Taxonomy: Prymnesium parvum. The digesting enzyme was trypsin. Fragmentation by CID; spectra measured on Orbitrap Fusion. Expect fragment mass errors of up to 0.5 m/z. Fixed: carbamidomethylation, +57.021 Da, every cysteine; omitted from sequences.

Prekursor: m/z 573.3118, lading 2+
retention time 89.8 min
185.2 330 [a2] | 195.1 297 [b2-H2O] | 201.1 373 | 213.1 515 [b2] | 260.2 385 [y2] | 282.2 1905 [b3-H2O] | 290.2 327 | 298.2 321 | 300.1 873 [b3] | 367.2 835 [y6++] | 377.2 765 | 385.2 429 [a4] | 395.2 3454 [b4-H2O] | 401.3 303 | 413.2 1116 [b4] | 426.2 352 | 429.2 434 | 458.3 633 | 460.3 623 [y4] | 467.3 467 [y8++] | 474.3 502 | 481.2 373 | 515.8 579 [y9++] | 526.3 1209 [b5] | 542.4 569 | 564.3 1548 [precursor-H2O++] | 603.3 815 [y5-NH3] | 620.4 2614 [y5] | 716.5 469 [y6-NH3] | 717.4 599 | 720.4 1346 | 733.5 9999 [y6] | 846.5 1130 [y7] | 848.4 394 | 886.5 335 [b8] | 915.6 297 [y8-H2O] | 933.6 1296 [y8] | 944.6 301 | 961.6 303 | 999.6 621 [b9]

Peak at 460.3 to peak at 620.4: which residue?
The spacing comes out at 160.1. That corresponds to cysteine (C) with carbamidomethylation, residue mass 160.0.

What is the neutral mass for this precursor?
Mass (neutral) 1144.609 Da, computed as (m/z − 1.00728) × 2.

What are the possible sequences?
- DPSIICTVLK (prob. 0.99)

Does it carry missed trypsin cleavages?
Missed sites: 0.

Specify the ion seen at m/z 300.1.
m/z 300.1, ion b3, the first 3 residues (DPS), charge 1+.

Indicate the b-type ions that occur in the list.
b2, b3, b4, b5, b8 and b9.

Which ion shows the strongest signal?
The signal at m/z 733.5 corresponds to y6, namely the last 6 residues (ICTVLK), charge 1+.